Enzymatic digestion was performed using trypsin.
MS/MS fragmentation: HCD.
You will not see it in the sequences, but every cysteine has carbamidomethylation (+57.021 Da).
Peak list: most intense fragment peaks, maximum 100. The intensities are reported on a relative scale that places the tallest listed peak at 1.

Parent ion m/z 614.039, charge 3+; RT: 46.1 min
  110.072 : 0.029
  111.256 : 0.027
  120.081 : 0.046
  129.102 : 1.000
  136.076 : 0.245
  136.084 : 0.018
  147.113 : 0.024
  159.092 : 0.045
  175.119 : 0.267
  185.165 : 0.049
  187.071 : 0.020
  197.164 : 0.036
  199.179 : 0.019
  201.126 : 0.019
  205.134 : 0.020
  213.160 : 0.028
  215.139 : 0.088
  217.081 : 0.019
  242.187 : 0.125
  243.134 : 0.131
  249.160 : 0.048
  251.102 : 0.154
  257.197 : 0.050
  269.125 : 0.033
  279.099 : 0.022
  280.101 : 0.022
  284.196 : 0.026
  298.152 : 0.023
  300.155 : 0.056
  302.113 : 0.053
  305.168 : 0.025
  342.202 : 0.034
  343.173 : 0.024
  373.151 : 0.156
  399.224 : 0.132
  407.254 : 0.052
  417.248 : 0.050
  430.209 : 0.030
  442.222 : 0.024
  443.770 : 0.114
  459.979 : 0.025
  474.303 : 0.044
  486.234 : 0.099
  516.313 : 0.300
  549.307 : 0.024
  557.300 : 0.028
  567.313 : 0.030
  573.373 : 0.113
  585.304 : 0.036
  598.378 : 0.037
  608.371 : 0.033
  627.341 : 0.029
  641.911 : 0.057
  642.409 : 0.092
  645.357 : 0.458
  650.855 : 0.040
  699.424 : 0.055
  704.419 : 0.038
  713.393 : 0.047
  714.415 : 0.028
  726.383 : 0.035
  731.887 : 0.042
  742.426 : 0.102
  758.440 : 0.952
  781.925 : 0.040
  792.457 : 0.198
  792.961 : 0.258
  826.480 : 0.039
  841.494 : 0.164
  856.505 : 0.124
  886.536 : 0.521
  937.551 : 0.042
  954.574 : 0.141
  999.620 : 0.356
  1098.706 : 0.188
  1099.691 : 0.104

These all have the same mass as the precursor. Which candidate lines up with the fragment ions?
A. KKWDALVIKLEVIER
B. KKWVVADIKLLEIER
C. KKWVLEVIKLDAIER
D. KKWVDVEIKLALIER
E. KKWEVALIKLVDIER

(A)

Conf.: very strong
Assignments:
* 129.102 = b2++
* 159.092 = W immonium
* 175.119 = y1
* 185.165 = int(LV-CO)
* 187.071 = int(DA)
* 213.160 = int(LV)
* 215.139 = int(LE-CO)
* 242.187 = int(IK)
* 243.134 = int(LE)
* 257.197 = b2
* 284.196 = int(ALV)
* 300.155 = int(DAL)
* 302.113 = int(WD)
* 342.202 = int(LEV)
* 373.151 = int(WDA)
* 399.224 = int(DALV)
* 417.248 = y3
* 430.209 = int(KWD)
* 443.770 = y7++
* 486.234 = int(WDAL)
* 516.313 = y4
* 598.378 = b10++
* 608.371 = precursor-NH3+++
* 627.341 = y5-H2O
* 641.911 = y11++
* 645.357 = y5
* 699.424 = y12++
* 742.426 = b6
* 758.440 = y6
* 792.457 = y13++
* 792.961 = y13++ M+1
* 841.494 = b7
* 856.505 = y14++
* 886.536 = y7
* 937.551 = b8-NH3
* 954.574 = b8
* 999.620 = y8
* 1098.706 = y9